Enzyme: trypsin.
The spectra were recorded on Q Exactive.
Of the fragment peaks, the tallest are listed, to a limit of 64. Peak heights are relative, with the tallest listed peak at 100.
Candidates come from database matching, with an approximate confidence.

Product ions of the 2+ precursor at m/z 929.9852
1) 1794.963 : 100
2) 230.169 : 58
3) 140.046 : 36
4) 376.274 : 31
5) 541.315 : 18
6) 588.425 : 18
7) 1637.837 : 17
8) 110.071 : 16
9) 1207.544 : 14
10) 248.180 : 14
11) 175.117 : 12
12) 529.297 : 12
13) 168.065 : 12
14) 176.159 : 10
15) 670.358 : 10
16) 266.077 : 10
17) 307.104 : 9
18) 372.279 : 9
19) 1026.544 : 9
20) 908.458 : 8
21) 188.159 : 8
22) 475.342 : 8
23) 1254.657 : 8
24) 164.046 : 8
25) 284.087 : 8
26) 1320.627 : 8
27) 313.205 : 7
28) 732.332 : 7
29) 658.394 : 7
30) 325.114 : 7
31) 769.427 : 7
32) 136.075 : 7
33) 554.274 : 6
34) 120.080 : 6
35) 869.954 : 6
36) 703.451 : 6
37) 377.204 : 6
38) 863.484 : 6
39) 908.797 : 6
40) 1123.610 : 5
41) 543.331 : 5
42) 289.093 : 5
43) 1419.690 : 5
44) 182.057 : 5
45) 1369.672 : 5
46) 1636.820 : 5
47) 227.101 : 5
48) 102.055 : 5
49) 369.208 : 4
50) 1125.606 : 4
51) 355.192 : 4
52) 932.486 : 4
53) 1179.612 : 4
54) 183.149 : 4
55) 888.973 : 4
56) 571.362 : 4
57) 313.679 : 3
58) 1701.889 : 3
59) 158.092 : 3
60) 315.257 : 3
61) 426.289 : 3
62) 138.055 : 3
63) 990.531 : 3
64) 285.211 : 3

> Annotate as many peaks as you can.
  376.274 y1 +K[TMT6plex]
  475.342 y2 +V
  588.425 y3 +L
  703.451 y4 +D
  863.484 y5 +C[Carbamidomethyl]
  1026.544 y6 +Y
  1125.606 y7 +V
  1254.657 y8 +E
  1369.672 y9 +D
  377.204 b1 +[TMT6plex]-M[Oxidation]
  426.289 b2-CH4SO
  541.315 b3-CH4SO
  670.358 b4-CH4SO
  769.427 b5-CH4SO
  932.486 b6-CH4SO
  1207.544 b8-CH4SO
  1320.627 b9-CH4SO
  1419.690 b10-CH4SO
  102.055 imm. E
  136.075 imm. Y
  230.169 tag ion

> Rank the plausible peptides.
[TMT6plex]-M[Oxidation]IDEVYC[Carbamidomethyl]DLVK[TMT6plex] (0.99)

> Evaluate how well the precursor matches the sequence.
Referenced to the computed m/z of 929.9884, the error is -3.4 ppm.

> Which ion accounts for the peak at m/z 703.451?
m/z 703.451 is y4: the last 4 residues (DLVK), charge 1+.